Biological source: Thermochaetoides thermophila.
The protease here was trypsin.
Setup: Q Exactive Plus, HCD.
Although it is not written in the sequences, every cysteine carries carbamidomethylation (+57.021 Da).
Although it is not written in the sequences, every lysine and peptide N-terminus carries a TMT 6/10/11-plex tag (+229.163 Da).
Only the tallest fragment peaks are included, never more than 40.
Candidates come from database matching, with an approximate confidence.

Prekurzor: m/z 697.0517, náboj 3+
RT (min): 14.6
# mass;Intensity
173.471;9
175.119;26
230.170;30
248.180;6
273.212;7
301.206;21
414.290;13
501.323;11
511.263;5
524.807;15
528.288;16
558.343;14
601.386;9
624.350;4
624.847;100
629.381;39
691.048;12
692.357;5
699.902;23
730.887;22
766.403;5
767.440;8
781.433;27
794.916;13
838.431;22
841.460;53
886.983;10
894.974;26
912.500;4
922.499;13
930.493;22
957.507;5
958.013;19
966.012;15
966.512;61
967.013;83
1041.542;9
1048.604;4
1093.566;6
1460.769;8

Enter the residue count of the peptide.
A total of 16 residues.

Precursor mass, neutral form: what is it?
2088.133 Da, which is the difference m/z − 1.00728 multiplied by 3.

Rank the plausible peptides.
ALSGAPDAEKYPNAAR
Confidence: 99%

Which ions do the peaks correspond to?
175.12,y1
230.17,intact tag
273.21,a1
301.21,b1
414.29,b2
501.32,b3
511.26,y5-NH3
524.81,y7^2
528.29,y5
558.34,b4
601.39,a5
624.85,y9^2
629.38,b5
691.05,precursor-H2O^3
699.90,b10^2
730.89,y11^2
766.40,y12^2
781.43,b11^2
794.92,y13^2
838.43,y14^2
841.46,b7
886.98,b13^2
894.97,y15^2
912.50,b8
922.50,b14^2
958.01,b15^2
1041.54,b9
1048.60,y7
1460.77,y11

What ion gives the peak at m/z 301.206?
m/z 301.206 is b1: the first residue (A), charge 1+.

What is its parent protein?
Elongation factor 1-beta (CTHT_0047780, G0SAU1, Chaetomium thermophilum), residues 40 to 55.

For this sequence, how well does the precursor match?
Compared with the calculated m/z (697.0529), the error amounts to -1.8 ppm.

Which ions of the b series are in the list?
b1, b2, b3, b4, b5, b7, b8, b9, b10, b11, b13, b14 and b15.